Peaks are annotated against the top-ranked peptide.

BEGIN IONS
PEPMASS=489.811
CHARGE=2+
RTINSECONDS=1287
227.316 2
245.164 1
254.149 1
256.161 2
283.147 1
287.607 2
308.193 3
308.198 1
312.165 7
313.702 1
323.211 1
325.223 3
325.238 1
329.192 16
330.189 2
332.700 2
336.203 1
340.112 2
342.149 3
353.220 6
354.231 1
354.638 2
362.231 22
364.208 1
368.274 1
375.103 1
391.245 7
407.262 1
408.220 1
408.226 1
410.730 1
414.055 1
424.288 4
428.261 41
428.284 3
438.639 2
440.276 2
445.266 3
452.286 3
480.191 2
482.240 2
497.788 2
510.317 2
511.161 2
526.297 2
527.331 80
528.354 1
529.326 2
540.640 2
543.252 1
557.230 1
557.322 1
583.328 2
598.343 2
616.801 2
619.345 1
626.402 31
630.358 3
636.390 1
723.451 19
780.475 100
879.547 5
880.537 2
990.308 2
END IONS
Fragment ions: 254.149 is internal-VGP, 256.161 is b3, 312.165 is y3-NH3, 313.702 is y6²⁺, 325.223 is a4, 329.192 is y3, 353.220 is b4, 362.231 is y7²⁺, 428.261 is y4, 440.276 is y9²⁺, 452.286 is b5, 527.331 is y5, 626.402 is y6, 723.451 is y7, 780.475 is y8, 879.547 is y9
Suggested sequence: VVGPVVVPRG
Confidence: near certain, 99%
Chemical formula: C45H79N13O11 | Calculated mass: 977.6022 Da | Explained intensity: 79% | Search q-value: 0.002 | Source protein: Alpha-2-HS-glycoprotein (Ahsg, P29699) | Order taken from the database: P8-G10

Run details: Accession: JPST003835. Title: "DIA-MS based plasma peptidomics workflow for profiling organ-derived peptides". Sample organism: Mus musculus. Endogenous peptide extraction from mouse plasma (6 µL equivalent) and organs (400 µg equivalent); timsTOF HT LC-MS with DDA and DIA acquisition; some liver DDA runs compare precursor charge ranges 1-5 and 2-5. Sample conditions: material: plasma; extract: endogenous peptide extract. The peptides were measured without protease digestion. Spectrometer: timsTOF HT.